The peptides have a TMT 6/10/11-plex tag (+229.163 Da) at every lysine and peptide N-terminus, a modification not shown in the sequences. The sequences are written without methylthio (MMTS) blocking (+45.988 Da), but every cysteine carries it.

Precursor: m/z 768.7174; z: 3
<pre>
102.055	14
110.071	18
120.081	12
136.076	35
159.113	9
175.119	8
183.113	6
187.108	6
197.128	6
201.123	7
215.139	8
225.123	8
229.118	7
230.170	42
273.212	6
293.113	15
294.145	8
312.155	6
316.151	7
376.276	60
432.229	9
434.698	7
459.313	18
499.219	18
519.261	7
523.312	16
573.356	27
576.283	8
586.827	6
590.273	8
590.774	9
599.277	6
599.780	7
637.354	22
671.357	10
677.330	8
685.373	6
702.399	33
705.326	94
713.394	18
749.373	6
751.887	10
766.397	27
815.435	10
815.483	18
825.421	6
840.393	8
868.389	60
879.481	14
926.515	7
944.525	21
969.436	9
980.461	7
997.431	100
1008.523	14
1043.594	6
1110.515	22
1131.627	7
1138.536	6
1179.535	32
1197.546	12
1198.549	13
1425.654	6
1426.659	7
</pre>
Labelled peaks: 376.276 (y1); 523.312 (y2); 637.354 (y3); 766.397 (y4); 879.481 (y5); 1008.523 (y6); 432.229 (b2); 519.261 (b3); 576.283 (b4); 705.326 (b5); 868.389 (b6); 997.431 (b7); 1110.515 (b8); 1197.546 (b9); 1425.654 (b11); 459.313 (y2-64); 573.356 (y3-64); 702.399 (y4-64); 749.373 (y4-17); 815.483 (y5-64); 944.525 (y6-64); 1043.594 (y7-64); 1179.535 (b9-18); 677.330 (a5); 840.393 (a6); 969.436 (a7); 159.113 (internal SV-28); 183.113 (internal LS-18); 187.108 (internal SV); 201.123 (internal LS); 229.118 (internal VQ(deam)); 293.113 (internal EY); 316.151 (internal SVQ(deam)); 102.055 (immonium E); 136.076 (immonium Y); 230.170 (whole tag); 1198.549 (b9 M+1); 1426.659 (b11 M+1)
Likeliest peptide: SDSGEYELSVQ(deam)IENM(ox)K
Probability correct: 0.95
Monoisotopic mass: 2303.1245 Da; Mass error: +2.6 ppm; Explained intensity: 78%; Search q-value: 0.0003; From protein: Myosin-binding protein C, fast-type (Mybpc2, Q5XKE0); Organism: Mus musculus; Neutral mass: 2303.130 Da; Residues whose order the peaks leave open: S1-D2

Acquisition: Origin (species): Mus musculus. Sample details: strain: C57BL/6J; material: quadriceps muscle; extract: TiO2 phosphopeptide enrichment (acetyl-lysine flow-through); sex: male; mixed groups: young, aged, aged + Corylin, pooled reference. The digest was prepared with trypsin. Data were collected on Orbitrap Fusion Lumos.